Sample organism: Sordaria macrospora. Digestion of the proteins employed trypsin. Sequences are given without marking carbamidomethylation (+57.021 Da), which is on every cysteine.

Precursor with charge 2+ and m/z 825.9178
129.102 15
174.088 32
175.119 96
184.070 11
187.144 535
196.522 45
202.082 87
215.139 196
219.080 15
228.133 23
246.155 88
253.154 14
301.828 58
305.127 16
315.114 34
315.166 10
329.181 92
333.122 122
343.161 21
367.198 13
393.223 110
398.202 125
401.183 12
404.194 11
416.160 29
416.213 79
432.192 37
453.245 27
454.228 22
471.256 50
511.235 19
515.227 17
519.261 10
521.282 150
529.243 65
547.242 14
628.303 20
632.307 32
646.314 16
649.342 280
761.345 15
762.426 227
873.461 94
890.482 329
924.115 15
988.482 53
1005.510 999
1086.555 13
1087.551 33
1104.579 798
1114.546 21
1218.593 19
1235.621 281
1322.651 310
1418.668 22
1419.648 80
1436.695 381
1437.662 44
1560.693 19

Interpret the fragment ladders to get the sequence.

The 2+ precursor ion, m/z 825.9178, has neutral mass 1649.821 Da.

y ladder as read from the C-terminus, with water plus a proton (19.018) as the base:
y1 175.119: +156.101 = R
y2 246.155: +71.036 = A
y3 393.223: +147.068 = F
y4 521.282: +128.059 = Q
y5 649.342: +128.060 = Q
y6 762.426: +113.084 = L/I
y7 890.482: +128.056 = Q
y8 1005.510: +115.028 = D
y9 1104.579: +99.069 = V
y10 1235.621: +131.042 = M
y11 1322.651: +87.030 = S
y12 1436.695: +114.044 = N
Gap between the last y ion and the whole peptide (MH+): 214.13 = possibly L/I + T

b ladder from the N-terminus, baseline proton = 1.007:
b2 215.139: +214.132 = possibly L/I + T
b3 329.181: +114.042 = N
b4 416.213: +87.032 = S
b? 761.345: +345.132 = an open gap

From these steps alone: <gap 214.132>NSMVDQLQQFAR. L is written for L/I.

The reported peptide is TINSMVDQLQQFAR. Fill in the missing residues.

214.132 Da is TI, whose residues add up to 214.132.
Whole peptide: calculated 1649.820 Da, measured 1649.821.

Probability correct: 99%
Peak identities:
y1+	175.119
y2+	246.155
y3+	393.223
y4+	521.282
y5+	649.342
y6+	762.426
y7+	890.482
y8+	1005.510
y9+	1104.579
y10+	1235.621
y11+	1322.651
y12+	1436.695
b2+	215.139
b3+	329.181
b4+	416.213
b7+	761.345
y7-NH3+	873.461
y8-NH3+	988.482
y9-NH3+	1087.551
y10-NH3+	1218.593
b4-H2O+	398.202
b5-H2O+	529.243
a2+	187.144
NS-CO internal	174.088
NS-H2O internal	184.070
NS internal	202.082
SM internal	219.080
IN internal	228.133
NSM-H2O internal	315.114
INS internal	315.166
NSM internal	333.122
VDQ internal	343.161
QQF internal	404.194
NSMV internal	432.192